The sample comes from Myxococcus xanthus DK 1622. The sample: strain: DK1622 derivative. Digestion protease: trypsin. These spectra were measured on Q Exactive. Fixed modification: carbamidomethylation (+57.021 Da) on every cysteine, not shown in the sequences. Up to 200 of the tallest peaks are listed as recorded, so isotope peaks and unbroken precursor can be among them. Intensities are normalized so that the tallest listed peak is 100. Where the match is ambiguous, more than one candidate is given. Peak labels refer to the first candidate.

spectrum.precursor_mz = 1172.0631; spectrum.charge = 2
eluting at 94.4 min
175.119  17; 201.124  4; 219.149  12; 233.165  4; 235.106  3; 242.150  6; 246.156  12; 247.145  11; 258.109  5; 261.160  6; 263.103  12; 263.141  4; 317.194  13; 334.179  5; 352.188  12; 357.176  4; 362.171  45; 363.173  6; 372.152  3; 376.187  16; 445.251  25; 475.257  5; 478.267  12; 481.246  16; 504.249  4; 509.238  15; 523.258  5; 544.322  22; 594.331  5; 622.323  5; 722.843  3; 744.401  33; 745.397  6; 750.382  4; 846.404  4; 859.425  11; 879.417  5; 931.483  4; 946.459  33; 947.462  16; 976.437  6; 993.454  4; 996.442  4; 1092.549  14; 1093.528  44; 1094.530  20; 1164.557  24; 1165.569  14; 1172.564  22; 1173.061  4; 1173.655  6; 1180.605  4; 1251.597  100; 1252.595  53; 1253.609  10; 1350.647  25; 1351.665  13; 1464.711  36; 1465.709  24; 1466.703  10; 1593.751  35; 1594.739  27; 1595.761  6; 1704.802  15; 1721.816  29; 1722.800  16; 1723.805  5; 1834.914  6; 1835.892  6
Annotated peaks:
y1 +R: 175.119
y2 +A: 246.156
y3 +A: 317.194
y5 +GA: 445.251
y6 +V: 544.322
y8 +AE: 744.401
y9 +D: 859.425
y10 +S: 946.459
y11 +F: 1093.528
y12 +A: 1164.557
y13 +S: 1251.597
y15 +NV: 1464.711
y16 +E: 1593.751
y17 +Q: 1721.816
y18 +L: 1834.914
b2 +FV: 247.145
b3 +D: 362.171
b4 +F: 509.238
b5 +L: 622.323
b6 +Q: 750.382
b7 +E: 879.417
b9 +NV: 1092.549
y17-NH3: 1704.802
b8-NH3: 976.437
a2: 219.149
a3: 334.179
a4: 481.246
a5: 594.331
FL-CO internal: 233.165
FS internal: 235.106
LQ internal: 242.150
QE internal: 258.109
FL internal: 261.160
DF internal: 263.103
AEVG internal: 357.176
QEN internal: 372.152
DFL internal: 376.187
VDFL internal: 475.257
DFLQ internal: 504.249
b3 13C: 363.173
y8 13C: 745.397
y10 13C: 947.462
y11 13C: 1094.530
y12 13C: 1165.569
y13 13C: 1252.595
y13 13C2: 1253.609
y15 13C: 1465.709
y15 13C2: 1466.703
Rank 1: FVDFLQENVSAFSDAEVGAAAR 99%
Formula: C104H155N27O35 | Explained intensity: 81% | Backbone bonds with an ion: 17 of 21 | Taxon: Myxococcus xanthus | Neutral mass: 2342.112 Da | Order not fixed by the main ion series: F1-V2, N8-V9, A15-E16, G18-A19